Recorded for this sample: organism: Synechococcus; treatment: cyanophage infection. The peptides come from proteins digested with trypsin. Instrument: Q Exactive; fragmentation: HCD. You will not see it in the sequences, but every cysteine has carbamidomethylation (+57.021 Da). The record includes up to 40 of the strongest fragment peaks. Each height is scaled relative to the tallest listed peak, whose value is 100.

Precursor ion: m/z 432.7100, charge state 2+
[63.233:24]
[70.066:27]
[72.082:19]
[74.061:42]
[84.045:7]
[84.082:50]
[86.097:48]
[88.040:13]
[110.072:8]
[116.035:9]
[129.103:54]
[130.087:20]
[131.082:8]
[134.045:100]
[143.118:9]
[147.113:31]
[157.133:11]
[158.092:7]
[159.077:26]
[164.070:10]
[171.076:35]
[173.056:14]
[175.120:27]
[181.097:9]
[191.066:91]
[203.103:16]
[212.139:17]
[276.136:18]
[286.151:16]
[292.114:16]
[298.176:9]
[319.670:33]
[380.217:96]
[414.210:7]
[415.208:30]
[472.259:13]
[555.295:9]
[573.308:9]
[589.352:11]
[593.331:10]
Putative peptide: KM[Oxidation]PVTTGD
Confidence in the match: confident
Modifications: oxidation on M2
Formula: C35H61N9O14S
Monoisotopic mass: 863.4059 Da
Matched intensity: 45%
Order not shown by the fragments: K1-M2, P3-V4
Assignments: [(134.045, "y1"), (191.066, "y2"), (292.114, "y3"), (276.136, "b2"), (472.259, "b4"), (573.308, "b5"), (116.035, "y1-H2O"), (173.056, "y2-H2O"), (212.139, "b2-CH4SO"), (555.295, "b5-H2O"), (298.176, "internal-PVT"), (70.066, "immonium P"), (72.082, "immonium V"), (74.061, "immonium T"), (84.082, "immonium K-NH3"), (88.040, "immonium D")]